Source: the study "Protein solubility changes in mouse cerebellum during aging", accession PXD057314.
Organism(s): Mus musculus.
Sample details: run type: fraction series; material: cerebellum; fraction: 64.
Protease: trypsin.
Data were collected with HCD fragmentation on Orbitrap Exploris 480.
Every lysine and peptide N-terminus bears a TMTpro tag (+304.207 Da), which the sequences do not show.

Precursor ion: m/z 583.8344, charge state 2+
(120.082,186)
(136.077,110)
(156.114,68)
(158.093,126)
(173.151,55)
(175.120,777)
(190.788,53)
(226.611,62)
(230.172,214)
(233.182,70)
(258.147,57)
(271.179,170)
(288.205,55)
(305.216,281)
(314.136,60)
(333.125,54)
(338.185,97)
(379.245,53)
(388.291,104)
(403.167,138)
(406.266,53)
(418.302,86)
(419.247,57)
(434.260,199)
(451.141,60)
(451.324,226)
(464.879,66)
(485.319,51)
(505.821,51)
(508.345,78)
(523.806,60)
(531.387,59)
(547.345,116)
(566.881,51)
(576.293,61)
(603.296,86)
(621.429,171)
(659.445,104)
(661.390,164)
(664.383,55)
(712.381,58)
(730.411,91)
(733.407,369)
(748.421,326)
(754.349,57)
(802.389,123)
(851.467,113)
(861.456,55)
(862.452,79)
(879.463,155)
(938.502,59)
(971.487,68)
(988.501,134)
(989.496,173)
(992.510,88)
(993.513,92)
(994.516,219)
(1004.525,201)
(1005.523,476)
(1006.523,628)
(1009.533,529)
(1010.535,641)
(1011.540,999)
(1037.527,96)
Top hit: EINSMIR
Match probability: 99%
Not ruled out: none in contention
Modifications: only the fixed ones | Error: +7.9 ppm | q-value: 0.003 | Observed mass: 1165.654 Da | Order not fixed by the main ion series: none
Assigned peaks: 158.09 is y1-NH3 | 175.12 is y1 | 271.18 is y2-NH3 | 288.21 is y2 | 305.22 is cleaved tag | 333.13 is internal NSM | 406.27 is a1 | 419.25 is y3 | 434.26 is b1 | 547.35 is b2 | 603.30 is y5-NH3 | 661.39 is b3 | 730.41 is b4-H2O | 733.41 is y6 | 748.42 is b4 | 851.47 is a5 | 861.46 is b5-H2O | 879.46 is b5